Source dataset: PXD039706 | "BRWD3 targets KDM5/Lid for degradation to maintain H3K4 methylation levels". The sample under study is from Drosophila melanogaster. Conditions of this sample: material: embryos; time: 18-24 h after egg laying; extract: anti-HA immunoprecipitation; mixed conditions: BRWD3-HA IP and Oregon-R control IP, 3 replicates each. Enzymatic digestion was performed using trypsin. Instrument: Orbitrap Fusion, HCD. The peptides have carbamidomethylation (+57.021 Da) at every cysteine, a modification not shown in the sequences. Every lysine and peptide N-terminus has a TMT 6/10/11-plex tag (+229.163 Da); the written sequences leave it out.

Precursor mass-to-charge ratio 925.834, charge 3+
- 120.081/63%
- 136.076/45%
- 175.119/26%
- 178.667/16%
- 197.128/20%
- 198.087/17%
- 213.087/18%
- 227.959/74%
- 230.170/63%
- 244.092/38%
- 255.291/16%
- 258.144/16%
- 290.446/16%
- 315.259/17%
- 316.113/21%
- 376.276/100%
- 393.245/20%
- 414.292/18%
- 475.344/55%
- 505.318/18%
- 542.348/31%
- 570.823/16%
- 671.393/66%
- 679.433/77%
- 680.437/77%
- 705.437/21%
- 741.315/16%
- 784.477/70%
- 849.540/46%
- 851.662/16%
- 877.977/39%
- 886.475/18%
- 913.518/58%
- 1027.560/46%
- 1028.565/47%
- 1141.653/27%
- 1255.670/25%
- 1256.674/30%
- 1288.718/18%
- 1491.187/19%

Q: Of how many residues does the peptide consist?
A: 21 residues.

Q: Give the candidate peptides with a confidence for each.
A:
1) ALQELENIDDEADQLGIGFVK, very high

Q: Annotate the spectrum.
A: Imm-F 120.081, whole tag 230.170, int(EN) 244.092, int(DEA) 316.113, y1 376.276, b2 414.292, y2 475.344, b3 542.348, b4 671.393, y4 679.433, b5 784.477, y6 849.540, b6 913.518, b7 1027.560, b7+i 1028.565, b9 1255.670, b9+i 1256.674

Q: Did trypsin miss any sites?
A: No, none.

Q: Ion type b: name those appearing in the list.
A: b2, b3, b4, b5, b6, b7 and b9.

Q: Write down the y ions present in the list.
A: y1, y2, y4 and y6.